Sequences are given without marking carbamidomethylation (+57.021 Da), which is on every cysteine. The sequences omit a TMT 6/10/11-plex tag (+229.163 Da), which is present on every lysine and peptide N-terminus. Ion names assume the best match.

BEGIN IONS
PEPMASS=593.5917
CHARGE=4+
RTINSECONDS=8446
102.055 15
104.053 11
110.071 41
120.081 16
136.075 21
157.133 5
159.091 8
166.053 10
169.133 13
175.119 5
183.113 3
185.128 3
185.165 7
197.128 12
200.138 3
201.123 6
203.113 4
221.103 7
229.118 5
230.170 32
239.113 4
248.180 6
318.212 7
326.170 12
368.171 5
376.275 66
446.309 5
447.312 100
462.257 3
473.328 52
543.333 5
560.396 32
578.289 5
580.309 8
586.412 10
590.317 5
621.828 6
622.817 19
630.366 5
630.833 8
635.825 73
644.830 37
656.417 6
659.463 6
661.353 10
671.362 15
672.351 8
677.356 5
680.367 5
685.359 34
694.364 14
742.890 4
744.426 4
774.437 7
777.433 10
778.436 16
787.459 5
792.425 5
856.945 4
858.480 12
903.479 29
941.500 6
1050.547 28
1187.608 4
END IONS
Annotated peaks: 376.28 [y1 +K]; 447.31 [y2 +A]; 560.40 [y3 +L]; 659.46 [y4 +V]; 462.26 [b2 +TM]; 590.32 [b3 +Q]; 661.35 [b4 +A]; 774.44 [b5 +L]; 903.48 [b6 +E]; 1050.55 [b7 +F]; 1187.61 [b8 +H]; 644.83 [b9^2 +T]; 694.36 [b10^2 +V]; 742.89 [b11^2 +P]; 792.43 [b12^2 +V]; 856.95 [b13^2 +E]; 635.83 [b9-H2O^2]; 685.36 [b10-H2O^2]; 157.13 [int AL-CO]; 169.13 [int VP-CO]; 183.11 [int TV-H2O]; 185.13 [int AL]; 197.13 [int VP]; 201.12 [int TV]; 221.10 [int HT-H2O]; 229.12 [int VE]; 239.11 [int HT]; 326.17 [int PVE]; 102.06 [Imm-E]; 104.05 [Imm-M]; 110.07 [Imm-H]; 120.08 [Imm-F]; 230.17 [cleaved tag]
Leading candidate: TMQALEFHTVPVEVLAK [0.99]
Modified residues: only the fixed ones
Calculated mass: 2370.3387 Da
Precursor error: -0.4 ppm
Backbone bonds with an ion: 15 of 16
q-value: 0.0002
Organism: Mus musculus
Residues the ladder does not order: T1-M2

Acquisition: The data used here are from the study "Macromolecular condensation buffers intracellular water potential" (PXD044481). Sample species: Mus musculus. Recorded for this sample: material: primary lung fibroblasts; tmt channels: control, hypoosmotic, hyperosmotic, low temperature, high temperature (duplicates) mixed in one run. Protease used: trypsin. The mass spectrometer used was Q Exactive, with HCD as the fragmentation method.